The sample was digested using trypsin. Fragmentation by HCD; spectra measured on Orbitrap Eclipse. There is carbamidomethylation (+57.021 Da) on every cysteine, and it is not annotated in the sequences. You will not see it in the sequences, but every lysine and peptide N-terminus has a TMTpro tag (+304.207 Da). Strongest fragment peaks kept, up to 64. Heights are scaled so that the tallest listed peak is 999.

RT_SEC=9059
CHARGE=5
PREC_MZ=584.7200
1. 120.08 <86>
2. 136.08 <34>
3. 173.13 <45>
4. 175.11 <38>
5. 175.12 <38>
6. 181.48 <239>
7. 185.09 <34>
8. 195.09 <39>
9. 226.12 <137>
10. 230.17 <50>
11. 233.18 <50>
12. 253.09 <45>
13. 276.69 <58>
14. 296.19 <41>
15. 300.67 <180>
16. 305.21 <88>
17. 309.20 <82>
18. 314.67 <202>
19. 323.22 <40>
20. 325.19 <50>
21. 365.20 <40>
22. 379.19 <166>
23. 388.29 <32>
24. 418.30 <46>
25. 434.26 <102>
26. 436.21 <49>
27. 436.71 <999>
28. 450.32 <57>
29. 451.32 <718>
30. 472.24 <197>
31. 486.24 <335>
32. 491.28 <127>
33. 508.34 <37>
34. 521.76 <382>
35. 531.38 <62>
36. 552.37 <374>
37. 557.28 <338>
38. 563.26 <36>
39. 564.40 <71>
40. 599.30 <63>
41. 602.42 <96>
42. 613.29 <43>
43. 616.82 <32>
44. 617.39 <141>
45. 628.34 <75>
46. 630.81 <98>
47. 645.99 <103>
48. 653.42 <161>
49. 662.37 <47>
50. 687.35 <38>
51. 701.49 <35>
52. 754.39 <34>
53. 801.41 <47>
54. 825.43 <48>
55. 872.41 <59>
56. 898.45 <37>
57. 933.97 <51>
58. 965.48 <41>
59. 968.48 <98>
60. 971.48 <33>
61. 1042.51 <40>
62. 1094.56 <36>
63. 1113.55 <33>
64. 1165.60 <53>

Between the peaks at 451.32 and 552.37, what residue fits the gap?
Delta = 101.05; match: threonine (T) (residue mass 101.05).

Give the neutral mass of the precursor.
2918.564 Da, found by subtracting 1.00728 from the m/z and multiplying the difference by 5.

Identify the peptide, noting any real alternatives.
1. EGHEDVAAFLLDHGASLSITTK [99%]

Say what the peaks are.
[(451.32, "y1"), (552.37, "y2"), (276.69, "y2²⁺"), (653.42, "y3"), (434.26, "b1"), (491.28, "b2"), (628.34, "b3"), (314.67, "b3²⁺"), (379.19, "b4²⁺"), (872.41, "b5"), (436.71, "b5²⁺"), (971.48, "b6"), (486.24, "b6²⁺"), (1042.51, "b7"), (521.76, "b7²⁺"), (1113.55, "b8"), (557.28, "b8²⁺"), (630.81, "b9²⁺"), (687.35, "b10²⁺"), (801.41, "b12²⁺"), (898.45, "b14²⁺"), (599.30, "b14³⁺"), (933.97, "b15²⁺"), (968.48, "b16-H2O²⁺"), (195.09, "internal GH"), (253.09, "internal DH"), (120.08, "imm. F"), (305.21, "whole tag")]

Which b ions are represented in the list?
b1, b2, b3, b4, b5, b6, b7, b8, b9, b10, b12, b14 and b15.

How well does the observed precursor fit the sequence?
m/z calculated: 584.7200. Resulting error: 0.0 ppm.

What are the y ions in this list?
y1, y2 and y3.

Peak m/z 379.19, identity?
For m/z 379.19, the assignment is b4²⁺: the first 4 residues (EGHE), charge 2+.